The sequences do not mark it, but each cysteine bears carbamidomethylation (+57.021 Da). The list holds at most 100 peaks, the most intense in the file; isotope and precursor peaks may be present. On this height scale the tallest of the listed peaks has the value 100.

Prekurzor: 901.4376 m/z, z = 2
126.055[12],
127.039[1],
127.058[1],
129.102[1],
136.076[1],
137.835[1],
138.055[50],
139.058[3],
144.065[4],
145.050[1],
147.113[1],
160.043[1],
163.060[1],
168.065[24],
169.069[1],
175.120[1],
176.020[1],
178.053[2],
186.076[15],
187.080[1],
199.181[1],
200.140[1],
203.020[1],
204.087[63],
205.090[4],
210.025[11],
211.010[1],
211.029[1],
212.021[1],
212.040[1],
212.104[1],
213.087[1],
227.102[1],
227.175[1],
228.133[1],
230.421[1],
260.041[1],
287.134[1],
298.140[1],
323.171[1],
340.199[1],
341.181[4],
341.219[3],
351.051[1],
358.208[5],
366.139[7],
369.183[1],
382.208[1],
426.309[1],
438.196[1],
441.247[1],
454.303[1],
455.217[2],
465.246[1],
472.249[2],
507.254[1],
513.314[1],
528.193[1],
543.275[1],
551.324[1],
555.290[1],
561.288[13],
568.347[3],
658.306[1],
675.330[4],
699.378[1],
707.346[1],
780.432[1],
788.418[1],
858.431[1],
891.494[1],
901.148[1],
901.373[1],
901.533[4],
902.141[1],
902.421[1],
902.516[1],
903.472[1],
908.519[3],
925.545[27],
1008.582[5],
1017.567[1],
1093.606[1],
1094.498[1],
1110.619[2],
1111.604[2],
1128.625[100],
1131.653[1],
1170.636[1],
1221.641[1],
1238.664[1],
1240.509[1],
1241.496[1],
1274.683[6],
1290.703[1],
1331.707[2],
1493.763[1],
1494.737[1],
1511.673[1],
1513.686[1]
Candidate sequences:
1) LLNINPN[Glycan:HexNAc2Hex2Fuc1]K - 90%
Modifications: an N-glycan of composition HexNAc2Hex2Fuc1 on N7
Elemental formula: C75H128N14O36
Calculated mass: 1800.8616 Da
Share of listed intensity explained: 78%
Backbone bonds with an ion: 3 of 7
Source protein: Lysosome-associated membrane glycoprotein 1 (LAMP1, P11279)
Position in protein: 255-262
Organism: Homo sapiens
Order not fixed by the main ion series: L1-N3, P6-K8
Annotated peaks: y3 at 358.208 | y4 at 472.249 | b3 at 341.219 | b5 at 568.347 | y1-H2O at 129.102 | y3-H2O at 340.199 | y3-NH3 at 341.181 | y4-NH3 at 455.217 | b5-NH3 at 551.324 | a2 at 199.181 | ox HexNAc fragment at 138.055 | ox HexNAc fragment at 144.065 | ox HexNAc-2H2O at 168.065 | ox HexNAc-H2O at 186.076 | ox HexNAc at 204.087 | ox HexHexNAc at 366.139 | Y0 at 925.545 | Y1 at 1128.625 | Y1+Fuc at 1274.683 | Y2 at 1331.707 | int. LN-CO at 200.140 | int. NP at 212.104 | int. LN at 228.133 | ox HexNAc fragment isotope at 139.058 | ox HexNAc-2H2O isotope at 169.069 | ox HexNAc-H2O isotope at 187.080 | ox HexNAc isotope at 205.090

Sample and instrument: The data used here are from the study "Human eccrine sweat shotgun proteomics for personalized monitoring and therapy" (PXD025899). Species sampled: Homo sapiens. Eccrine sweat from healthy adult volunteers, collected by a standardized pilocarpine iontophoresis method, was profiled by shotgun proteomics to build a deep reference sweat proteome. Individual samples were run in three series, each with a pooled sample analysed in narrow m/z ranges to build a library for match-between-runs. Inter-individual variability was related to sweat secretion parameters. Protein digestion was performed with trypsin. The spectra were recorded on Q Exactive Plus. The software merged each recognised isotope cluster into one peak at charge 1.